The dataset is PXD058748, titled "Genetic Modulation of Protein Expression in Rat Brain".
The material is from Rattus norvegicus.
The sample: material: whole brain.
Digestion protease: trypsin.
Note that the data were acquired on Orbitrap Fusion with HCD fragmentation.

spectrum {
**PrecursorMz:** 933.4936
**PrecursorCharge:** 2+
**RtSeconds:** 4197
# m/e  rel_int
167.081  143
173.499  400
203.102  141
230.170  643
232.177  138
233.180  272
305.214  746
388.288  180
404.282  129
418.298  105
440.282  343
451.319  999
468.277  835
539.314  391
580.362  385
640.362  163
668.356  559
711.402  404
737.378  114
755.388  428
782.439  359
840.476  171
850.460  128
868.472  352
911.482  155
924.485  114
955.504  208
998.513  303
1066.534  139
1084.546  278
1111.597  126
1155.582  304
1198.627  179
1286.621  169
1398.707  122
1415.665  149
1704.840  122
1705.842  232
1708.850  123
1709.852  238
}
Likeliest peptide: (tmtpro)-YAESLSEAMEK(tmtpro)
Posterior probability: 99%
Close rivals: none
Modified residues: a TMTpro tag on the N-terminus and a TMTpro tag on K11
Molecular formula: C69[13C]14H134N14[15N]4O27S
Monoisotopic mass: 1864.9738 Da
Mass error: -0.6 ppm
Intensity explained: 75%
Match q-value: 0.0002
Peak labels:
* 305.214 = tag ion
* 440.282 = a(1)
* 451.319 = y(1)
* 468.277 = b(1)
* 539.314 = b(2)
* 580.362 = y(2)
* 640.362 = a(3)
* 668.356 = b(3)
* 711.402 = y(3)
* 737.378 = b(4)-H2O
* 755.388 = b(4)
* 782.439 = y(4)
* 840.476 = a(5)
* 850.460 = b(5)-H2O
* 868.472 = b(5)
* 911.482 = y(5)
* 924.485 = prec-H2O(2+)
* 955.504 = b(6)
* 998.513 = y(6)
* 1066.534 = b(7)-H2O
* 1084.546 = b(7)
* 1111.597 = y(7)
* 1155.582 = b(8)
* 1198.627 = y(8)
* 1286.621 = b(9)
* 1398.707 = y(10)
* 1415.665 = b(10)